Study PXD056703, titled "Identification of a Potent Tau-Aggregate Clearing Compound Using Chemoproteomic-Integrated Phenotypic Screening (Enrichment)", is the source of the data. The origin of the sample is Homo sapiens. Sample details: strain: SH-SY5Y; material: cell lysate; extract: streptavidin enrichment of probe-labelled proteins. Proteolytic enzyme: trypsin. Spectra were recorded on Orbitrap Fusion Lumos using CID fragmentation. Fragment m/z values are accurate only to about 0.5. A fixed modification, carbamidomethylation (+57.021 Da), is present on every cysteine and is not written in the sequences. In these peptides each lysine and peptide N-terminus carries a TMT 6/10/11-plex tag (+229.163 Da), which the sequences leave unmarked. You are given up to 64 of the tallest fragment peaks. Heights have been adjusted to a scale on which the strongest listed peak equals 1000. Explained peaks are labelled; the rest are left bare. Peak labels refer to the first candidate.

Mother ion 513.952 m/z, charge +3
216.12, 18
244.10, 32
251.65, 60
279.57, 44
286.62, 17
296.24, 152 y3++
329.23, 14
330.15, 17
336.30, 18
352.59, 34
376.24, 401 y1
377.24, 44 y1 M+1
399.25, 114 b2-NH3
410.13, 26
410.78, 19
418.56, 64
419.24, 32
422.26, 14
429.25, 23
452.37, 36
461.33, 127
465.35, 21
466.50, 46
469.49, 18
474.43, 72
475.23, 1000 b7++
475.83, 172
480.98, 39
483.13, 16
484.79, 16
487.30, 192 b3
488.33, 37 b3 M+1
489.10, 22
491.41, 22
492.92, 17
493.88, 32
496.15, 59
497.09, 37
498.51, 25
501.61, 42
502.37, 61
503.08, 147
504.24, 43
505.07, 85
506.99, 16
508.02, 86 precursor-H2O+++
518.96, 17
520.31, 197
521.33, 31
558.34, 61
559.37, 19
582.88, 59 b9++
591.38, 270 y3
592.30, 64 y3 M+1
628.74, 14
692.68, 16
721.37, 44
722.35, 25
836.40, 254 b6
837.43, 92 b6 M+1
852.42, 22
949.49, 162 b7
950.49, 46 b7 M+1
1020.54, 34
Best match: DAADFSLSQK
Certainty: very strong, 99%
Modified residues: only the fixed ones
Molecular formula: C62[13C]8H112N14[15N]2O22
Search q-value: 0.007
Protein: Cilia- and flagella-associated protein 47 (CFAP47, Q6ZTR5)
Residues: 1911-1920
Measured neutral mass: 1538.834 Da
Stretches of unproven order: D1-A3, D4-S6, S8-Q9